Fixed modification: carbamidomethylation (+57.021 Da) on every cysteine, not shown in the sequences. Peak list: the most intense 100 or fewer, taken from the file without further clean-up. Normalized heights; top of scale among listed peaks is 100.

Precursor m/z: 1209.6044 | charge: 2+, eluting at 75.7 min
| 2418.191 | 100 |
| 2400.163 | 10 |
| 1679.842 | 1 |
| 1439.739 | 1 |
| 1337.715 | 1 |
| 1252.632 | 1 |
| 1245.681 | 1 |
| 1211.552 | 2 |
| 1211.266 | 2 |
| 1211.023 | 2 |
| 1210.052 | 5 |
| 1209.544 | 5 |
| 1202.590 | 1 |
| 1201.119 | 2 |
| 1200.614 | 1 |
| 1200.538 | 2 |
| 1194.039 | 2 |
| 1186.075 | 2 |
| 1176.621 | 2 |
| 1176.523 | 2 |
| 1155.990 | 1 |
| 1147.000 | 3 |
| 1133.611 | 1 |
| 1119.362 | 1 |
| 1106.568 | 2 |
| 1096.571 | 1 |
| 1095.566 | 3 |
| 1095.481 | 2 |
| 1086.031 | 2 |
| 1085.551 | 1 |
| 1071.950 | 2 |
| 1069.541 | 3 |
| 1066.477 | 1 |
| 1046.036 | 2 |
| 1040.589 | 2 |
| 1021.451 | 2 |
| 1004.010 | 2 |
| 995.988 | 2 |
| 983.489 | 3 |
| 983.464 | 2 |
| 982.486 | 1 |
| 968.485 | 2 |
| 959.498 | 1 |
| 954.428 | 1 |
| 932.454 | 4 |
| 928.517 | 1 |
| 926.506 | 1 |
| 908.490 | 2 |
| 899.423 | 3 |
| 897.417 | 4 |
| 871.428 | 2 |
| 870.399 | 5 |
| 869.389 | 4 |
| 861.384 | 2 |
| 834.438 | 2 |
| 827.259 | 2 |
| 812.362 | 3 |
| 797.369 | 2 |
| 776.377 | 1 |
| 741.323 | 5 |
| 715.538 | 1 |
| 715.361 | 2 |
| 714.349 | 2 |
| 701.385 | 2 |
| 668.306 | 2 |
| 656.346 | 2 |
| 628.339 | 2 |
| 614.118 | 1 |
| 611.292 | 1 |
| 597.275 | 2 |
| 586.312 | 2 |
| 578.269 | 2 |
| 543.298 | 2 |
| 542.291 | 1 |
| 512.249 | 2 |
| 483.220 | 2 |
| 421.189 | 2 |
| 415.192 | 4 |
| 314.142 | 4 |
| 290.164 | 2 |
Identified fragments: 578.269 is y5+ | 741.323 is y6+ | 812.362 is y7+ | 869.389 is y8+ | 982.486 is y9+ | 1095.566 is y10+ | 968.485 is y18++ | 1004.010 is y19++ | 1085.551 is y20++ | 483.220 is b4+ | 611.292 is b5+ | 668.306 is b6+ | 897.417 is b8+ | 954.428 is b9+ | 959.498 is y18-H2O++ | 2418.191 is parent+ | 1096.571 is y10+ 13C
Shortlist:
  TFYAQGQTGQQLLLGAYSAMNR: 90%
Molecular formula: C106H164N30O33S | Calculated monoisotopic mass: 2417.1798 Da | Cleavages seen: 13 of 21 | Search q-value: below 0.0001 | Order not fixed by the main ion series: T1-F2, Q7-T8, Q10-L12, S18-R22

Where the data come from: Derived from Flavobacterium johnsoniae. The sample: medium: CYE medium. The proteins underwent trypsin digestion. Run on timsTOF Pro.